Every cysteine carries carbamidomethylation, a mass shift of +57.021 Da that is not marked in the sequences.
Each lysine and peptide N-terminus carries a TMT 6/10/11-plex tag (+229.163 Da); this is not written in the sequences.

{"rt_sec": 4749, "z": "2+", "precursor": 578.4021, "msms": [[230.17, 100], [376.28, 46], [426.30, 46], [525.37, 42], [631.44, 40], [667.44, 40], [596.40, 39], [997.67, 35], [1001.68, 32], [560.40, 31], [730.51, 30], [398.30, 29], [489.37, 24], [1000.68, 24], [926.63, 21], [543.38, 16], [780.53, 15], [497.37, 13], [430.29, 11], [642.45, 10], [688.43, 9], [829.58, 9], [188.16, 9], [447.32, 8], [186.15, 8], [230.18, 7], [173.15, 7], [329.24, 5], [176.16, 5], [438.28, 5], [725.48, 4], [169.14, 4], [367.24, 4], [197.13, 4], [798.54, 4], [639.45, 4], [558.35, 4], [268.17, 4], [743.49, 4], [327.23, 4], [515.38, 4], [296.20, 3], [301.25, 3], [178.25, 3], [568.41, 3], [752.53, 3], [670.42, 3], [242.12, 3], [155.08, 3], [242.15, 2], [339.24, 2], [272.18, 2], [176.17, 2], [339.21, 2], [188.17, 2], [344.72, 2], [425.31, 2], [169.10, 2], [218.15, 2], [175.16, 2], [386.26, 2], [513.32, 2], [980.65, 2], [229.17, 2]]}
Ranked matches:
1) PVVAAIK, probability 99%
Calculated monoisotopic mass: 1154.7793 Da
Mass error: +9.0 ppm
Share of listed intensity explained: 66%
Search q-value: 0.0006
Protein match: DNA-directed RNA polymerase subunit beta (rpoB, B8G1V8)
Protein positions: 365-371
Measured neutral mass: 1154.790 Da
Order not shown by the fragments: none
Assigned peaks:
ion	m/z
intact tag	230.17
y1	376.28
b2	426.30
b3	525.37
y4	631.44
b5	667.44
b4	596.40
y3	560.40
y5	730.51
a2	398.30
y2	489.37
y3-NH3	543.38
b6	780.53
a3	497.37
y6	829.58
a5	639.45
b1	327.23
a4	568.41
a6	752.53
internal VAA	242.15

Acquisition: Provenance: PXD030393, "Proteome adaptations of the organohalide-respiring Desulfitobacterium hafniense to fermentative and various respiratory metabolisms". The material is from Desulfitobacterium hafniense DCB-2. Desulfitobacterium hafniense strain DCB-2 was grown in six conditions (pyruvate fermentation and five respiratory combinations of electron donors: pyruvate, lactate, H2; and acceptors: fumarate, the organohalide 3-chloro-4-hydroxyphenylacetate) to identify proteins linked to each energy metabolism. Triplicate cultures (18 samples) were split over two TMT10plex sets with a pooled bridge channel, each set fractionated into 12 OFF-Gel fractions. Recorded for this sample: strain: DCB-2; material: cells; extract: OFF-Gel peptide fraction; fraction: 12. For digestion, trypsin was used. Instrument used: Orbitrap Fusion Lumos. Fragmentation used: HCD.